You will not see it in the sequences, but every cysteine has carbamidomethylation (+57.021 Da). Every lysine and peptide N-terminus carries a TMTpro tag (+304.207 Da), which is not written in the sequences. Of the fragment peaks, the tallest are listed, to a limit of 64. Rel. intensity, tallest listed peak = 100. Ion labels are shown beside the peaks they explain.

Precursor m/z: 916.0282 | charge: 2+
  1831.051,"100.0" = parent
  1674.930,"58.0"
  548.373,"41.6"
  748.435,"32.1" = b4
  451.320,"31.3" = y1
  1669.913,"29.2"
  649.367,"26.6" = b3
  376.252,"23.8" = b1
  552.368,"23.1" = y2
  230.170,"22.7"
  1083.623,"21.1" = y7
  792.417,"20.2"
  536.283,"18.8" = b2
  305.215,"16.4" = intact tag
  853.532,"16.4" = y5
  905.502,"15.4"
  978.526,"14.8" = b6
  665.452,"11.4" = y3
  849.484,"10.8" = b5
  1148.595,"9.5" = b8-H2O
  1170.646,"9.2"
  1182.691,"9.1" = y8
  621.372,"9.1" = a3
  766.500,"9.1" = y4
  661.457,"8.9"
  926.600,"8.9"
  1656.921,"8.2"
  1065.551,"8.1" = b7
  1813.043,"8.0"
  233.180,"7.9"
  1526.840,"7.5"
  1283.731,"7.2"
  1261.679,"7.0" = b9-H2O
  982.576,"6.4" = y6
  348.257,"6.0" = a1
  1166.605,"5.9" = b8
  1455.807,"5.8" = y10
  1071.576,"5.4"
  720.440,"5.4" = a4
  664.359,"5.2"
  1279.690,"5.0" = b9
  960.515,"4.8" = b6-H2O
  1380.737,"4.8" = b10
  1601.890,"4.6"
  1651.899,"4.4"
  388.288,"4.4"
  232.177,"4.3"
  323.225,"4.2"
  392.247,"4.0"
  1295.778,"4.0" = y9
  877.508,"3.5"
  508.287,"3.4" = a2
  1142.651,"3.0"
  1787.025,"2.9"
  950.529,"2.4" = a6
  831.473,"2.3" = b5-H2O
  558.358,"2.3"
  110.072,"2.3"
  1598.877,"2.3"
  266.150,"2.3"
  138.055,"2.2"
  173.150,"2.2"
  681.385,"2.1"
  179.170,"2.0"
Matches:
1. ACLVTESTLTK - near certain
Precursor mass error: +0.0 ppm
Share of listed intensity explained: 59%
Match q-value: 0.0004
Source protein: Caspase-14 (CASP14, A0A9F2R169)
Residues: 343-353
Neutral mass: 1830.042 Da

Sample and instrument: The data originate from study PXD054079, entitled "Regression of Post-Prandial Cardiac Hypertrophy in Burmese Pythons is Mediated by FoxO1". The biological source of the sample is Python bivittatus. Sample details: material: heart ventricle tissue; mixed: pooled feeding timepoints (TMT multiplex). Digestion protease: trypsin. Instrument of acquisition: Q Exactive HF-X. These are deconvoluted peaks, so an ion of higher charge, the precursor included, can appear at its 1+ m/z.